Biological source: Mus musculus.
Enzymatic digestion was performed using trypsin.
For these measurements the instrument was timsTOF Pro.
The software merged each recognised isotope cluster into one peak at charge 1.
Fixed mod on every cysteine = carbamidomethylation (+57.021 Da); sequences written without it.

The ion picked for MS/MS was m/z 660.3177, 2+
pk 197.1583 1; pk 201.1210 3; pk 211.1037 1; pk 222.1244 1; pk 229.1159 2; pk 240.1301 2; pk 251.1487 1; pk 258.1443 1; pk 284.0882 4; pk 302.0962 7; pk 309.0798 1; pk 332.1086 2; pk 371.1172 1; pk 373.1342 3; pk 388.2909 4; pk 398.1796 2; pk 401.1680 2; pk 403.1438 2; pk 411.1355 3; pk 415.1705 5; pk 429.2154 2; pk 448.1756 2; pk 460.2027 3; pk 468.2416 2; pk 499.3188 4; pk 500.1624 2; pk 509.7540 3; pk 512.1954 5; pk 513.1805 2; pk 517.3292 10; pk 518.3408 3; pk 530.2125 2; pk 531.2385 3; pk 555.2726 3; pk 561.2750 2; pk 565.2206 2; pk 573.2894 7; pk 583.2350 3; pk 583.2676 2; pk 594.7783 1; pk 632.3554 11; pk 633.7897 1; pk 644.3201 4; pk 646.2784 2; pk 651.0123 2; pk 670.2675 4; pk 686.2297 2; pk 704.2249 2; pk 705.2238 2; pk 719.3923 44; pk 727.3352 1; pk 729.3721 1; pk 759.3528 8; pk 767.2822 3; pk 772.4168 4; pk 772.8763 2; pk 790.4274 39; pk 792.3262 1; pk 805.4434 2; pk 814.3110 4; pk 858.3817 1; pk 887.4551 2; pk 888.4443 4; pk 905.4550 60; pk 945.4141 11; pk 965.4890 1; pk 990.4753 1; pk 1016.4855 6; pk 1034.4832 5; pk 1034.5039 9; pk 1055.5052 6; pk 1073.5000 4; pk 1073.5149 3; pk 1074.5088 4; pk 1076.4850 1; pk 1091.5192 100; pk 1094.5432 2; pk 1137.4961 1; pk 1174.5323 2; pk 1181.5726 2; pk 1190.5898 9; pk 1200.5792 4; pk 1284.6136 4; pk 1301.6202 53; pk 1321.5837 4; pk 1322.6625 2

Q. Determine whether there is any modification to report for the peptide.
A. Modifications to report: none.

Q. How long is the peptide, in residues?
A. 12 amino acid residues.

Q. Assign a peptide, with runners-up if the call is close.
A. EVGEDASDEKLK, confident

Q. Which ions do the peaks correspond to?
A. 1091.52 y10 | 905.46 y8 | 719.39 y6 | 790.43 y7 | 632.36 y5 | 517.33 y4 | 1190.59 y11 | 1034.50 y9 | 302.10 int GED | 1016.49 y9-H2O | 512.20 b5-H2O | 388.29 y3 | 1074.51 y10-NH3 | 670.27 b7-H2O | 499.32 y4-H2O | 772.42 y7-H2O | 284.09 int GED-H2O | 583.24 b6-H2O | 1073.51 y10-H2O | 460.20 int SDEK | 373.13 int GEDA | 201.12 a2 | 403.14 int EDAS | 887.46 y8-H2O | 401.17 int VGED | 229.12 b2 | 332.11 int SDE | 530.21 b5 | 211.10 b2-H2O | 258.14 a3

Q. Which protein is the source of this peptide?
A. Citrate synthase (Csl, Q80X68), residues 318 to 329.

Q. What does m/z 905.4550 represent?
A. You are looking at y8 at m/z 905.4550, which corresponds to the last 8 residues (DASDEKLK), charge 1+.

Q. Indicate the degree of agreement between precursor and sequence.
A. The computed m/z is 660.3199; the error is therefore -3.3 ppm.